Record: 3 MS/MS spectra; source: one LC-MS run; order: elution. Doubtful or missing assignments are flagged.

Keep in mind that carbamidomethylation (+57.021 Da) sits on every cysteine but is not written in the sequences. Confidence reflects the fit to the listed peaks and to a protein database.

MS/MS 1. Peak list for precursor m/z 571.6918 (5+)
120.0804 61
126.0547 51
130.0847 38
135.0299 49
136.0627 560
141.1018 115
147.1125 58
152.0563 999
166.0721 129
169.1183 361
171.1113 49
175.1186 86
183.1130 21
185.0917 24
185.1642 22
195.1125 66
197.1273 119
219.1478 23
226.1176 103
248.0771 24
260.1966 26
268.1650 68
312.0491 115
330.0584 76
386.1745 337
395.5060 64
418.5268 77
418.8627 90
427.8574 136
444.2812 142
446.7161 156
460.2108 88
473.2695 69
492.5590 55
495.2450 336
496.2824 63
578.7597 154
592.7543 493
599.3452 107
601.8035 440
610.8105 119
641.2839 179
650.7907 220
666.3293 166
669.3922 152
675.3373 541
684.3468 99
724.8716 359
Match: VISHDRDS[+79.9663]PPPPPPPPPPPQPQPSLK (confidence 0.75); else VIS[+79.9663]HDRDSPPPPPPPPPPPQPQPSLK (confidence 0.15)
Matched peaks, assuming the first: 130.0847 (y1-NH3); 147.1125 (y1); 185.1642 (a2); 260.1966 (y2); 395.5060 (b10(3+)); 427.8574 (b11(3+)); 444.2812 (y4); 446.7161 (b8-H3PO4(2+)); 460.2108 (b12(3+)); 492.5590 (b13(3+)); 495.2450 (b9-H3PO4(2+)); 496.2824 (y9(2+)); 592.7543 (b10(2+)); 641.2839 (b11(2+)); 669.3922 (y6)

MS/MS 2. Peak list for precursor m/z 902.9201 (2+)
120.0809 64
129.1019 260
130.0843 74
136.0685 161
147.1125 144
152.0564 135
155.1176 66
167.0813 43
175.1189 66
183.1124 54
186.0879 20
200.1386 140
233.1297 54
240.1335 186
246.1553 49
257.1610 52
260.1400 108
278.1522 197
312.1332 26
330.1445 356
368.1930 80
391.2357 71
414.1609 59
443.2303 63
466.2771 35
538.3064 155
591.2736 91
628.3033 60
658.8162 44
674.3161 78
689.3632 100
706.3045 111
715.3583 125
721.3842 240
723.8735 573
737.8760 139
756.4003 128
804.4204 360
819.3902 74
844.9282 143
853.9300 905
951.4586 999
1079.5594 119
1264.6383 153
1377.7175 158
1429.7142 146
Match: YPS[+79.9663]LGQKPGGSDFLMK (confidence 0.99)
Matched peaks: 120.0809 (imm F); 129.1019 (y1-H2O); 130.0843 (y1-NH3); 147.1125 (y1); 186.0879 (int. GQ); 233.1297 (a2); 257.1610 (int. QK); 260.1400 (y2-H2O); 278.1522 (y2); 330.1445 (b3-H3PO4); 391.2357 (y3); 414.1609 (int. PGGSD); 443.2303 (b4-H3PO4); 538.3064 (y4); 628.3033 (b6-H3PO4); 658.8162 (b13-H3PO4(2+)); 689.3632 (y13(2+)); 715.3583 (b14-H3PO4(2+)); 723.8735 (y14-H3PO4(2+)); 756.4003 (b7-H3PO4); 853.9300 (parent-H3PO4(2+)); 951.4586 (y9); 1079.5594 (y10); 1264.6383 (y12); 1377.7175 (y13); 1429.7142 (b14-H3PO4)

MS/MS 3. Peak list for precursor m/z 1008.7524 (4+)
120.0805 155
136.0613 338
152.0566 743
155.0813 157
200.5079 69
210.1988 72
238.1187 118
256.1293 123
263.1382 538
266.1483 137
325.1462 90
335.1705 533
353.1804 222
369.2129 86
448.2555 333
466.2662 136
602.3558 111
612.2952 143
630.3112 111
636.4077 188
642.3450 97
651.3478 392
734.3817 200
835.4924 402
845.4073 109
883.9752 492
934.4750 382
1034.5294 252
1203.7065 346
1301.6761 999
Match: SPASSSLPAFLPTTHS[+79.9663]PPGPQQPPASLPGLTAQPLLS[+79.9663]PK (confidence 0.40); else SPASSSLPAFLPT[+79.9663]THSPPGPQQPPASLPGLTAQPLLS[+79.9663]PK (confidence 0.05); else SPASSSLPAFLPTT[+79.9663]HSPPGPQQPPASLPGLTAQPLLS[+79.9663]PK (confidence 0.05)
Matched peaks, assuming the first: 120.0805 (imm F); 155.0813 (int. PG); 238.1187 (b3-H2O); 256.1293 (b3); 266.1483 (int. PPA); 325.1462 (b4-H2O); 353.1804 (int. PPAS); 369.2129 (int. SLPA); 466.2662 (int. PPASL); 602.3558 (y12-H3PO4(2+)); 612.2952 (b7-H2O); 630.3112 (b7); 636.4077 (y6-H3PO4); 642.3450 (y12-H2O(2+)); 651.3478 (y12(2+)); 734.3817 (y6); 845.4073 (y7-NH3); 883.9752 (y17(2+)); 1034.5294 (y9); 1203.7065 (y12-H3PO4); 1301.6761 (y12)

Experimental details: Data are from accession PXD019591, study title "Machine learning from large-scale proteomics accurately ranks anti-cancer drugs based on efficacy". Sample organism: Homo sapiens. Sample details: material: cancer cell line. Digestion enzyme: trypsin. Run on Q Exactive Plus.